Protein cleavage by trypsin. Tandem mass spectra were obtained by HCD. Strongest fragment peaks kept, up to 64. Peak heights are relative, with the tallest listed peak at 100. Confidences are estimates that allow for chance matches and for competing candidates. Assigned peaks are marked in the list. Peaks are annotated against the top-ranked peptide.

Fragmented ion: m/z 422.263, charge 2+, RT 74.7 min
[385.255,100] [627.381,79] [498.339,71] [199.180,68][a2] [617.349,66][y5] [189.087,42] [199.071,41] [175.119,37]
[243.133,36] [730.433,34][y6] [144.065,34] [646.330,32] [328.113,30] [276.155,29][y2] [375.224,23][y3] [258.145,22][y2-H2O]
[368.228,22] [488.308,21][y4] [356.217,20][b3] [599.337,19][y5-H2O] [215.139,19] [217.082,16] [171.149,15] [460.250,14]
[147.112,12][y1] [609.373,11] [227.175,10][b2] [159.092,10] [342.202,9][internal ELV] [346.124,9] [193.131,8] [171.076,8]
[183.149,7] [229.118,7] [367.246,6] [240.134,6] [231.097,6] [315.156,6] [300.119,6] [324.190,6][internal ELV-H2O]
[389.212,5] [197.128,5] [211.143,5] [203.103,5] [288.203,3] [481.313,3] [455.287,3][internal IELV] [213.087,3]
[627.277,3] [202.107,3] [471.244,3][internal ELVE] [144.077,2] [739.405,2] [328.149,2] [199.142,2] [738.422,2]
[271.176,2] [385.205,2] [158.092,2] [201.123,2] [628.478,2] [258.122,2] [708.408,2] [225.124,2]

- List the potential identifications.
  IIELVEK [probable]; or LLELVEK [outside chance]
Mass alone cannot separate the I and L versions.

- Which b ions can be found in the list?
  b2 and b3.

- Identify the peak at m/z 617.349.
  Identity of m/z 617.349: y5 - the last 5 residues (ELVEK), charge 1+.